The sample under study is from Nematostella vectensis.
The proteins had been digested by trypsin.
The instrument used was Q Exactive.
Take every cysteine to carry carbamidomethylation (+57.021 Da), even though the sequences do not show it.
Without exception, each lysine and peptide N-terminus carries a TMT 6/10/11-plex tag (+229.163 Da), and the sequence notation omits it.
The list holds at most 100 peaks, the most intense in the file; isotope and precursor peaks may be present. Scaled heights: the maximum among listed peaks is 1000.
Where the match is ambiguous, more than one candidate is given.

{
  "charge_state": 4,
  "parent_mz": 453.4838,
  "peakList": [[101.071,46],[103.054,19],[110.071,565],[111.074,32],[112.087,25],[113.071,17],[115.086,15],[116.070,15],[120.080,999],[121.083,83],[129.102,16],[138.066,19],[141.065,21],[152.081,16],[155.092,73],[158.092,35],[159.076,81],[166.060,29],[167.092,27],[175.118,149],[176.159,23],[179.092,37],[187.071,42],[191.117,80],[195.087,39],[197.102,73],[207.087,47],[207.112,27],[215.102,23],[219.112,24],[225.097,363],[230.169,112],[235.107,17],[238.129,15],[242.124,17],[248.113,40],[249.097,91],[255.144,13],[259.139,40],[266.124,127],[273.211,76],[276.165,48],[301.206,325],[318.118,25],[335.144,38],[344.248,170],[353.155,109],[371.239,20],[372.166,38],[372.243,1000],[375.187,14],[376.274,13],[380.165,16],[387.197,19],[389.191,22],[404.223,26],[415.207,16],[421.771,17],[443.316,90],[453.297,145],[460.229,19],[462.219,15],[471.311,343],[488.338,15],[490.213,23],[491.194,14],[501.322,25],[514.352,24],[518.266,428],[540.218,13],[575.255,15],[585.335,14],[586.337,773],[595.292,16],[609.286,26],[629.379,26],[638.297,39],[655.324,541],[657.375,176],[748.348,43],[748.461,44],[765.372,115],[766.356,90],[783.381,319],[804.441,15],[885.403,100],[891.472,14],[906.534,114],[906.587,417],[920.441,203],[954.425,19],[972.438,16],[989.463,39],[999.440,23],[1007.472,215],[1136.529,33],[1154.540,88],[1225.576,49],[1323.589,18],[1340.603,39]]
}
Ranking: {"AAVDAFSHQHGGQTR": 0.99}
Modifications: only the fixed ones; Chemical formula: C74[13C]4H120N25[15N]O24; Calculated mass: 1809.9073 Da; Share of listed intensity explained: 83%; Bond coverage: 13 of 14; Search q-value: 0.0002; Protein match: VWFA domain-containing protein (NEMVEDRAFT_v1g105672, A7S5V0); Protein positions: 71-85; Organism: Nematostella vectensis
Ion assignments:
372.243: b2
120.080: Imm-F
586.337: b4
110.071: Imm-H
655.324: y6
518.266: y5
225.097: SH internal
471.311: b3
301.206: b1
783.381: y7
1007.472: y9
920.441: y8
657.375: b5
344.248: a2
175.118: y1
266.124: HQ internal
765.372: y7-H2O
230.169: tag ion
353.155: SHQ internal
443.316: a3
766.356: y7-NH3
1154.540: y10
121.083: Imm-F M+1
159.076: DA-CO internal
273.211: a1
197.102: SH-CO internal
1225.576: y11
276.165: y2
207.087: SH-H2O internal
101.071: Imm-Q
187.071: DA internal
259.139: y2-NH3
195.087: HG internal
638.297: y6-NH3
1340.603: y12
989.463: y9-H2O
335.144: SHQ-H2O internal
372.166: FSH internal
158.092: y1-NH3
1136.529: y10-H2O
111.074: Imm-H M+1
207.112: FS-CO internal
167.092: HG-CO internal
404.223: y3
629.379: a5
112.087: Imm-R-NH3
219.112: y6^3
215.102: VD internal
490.213: SHQH internal
387.197: y3-NH3
235.107: FS internal
380.165: QHGG internal
238.129: HQ-CO internal
804.441: b6
891.472: b7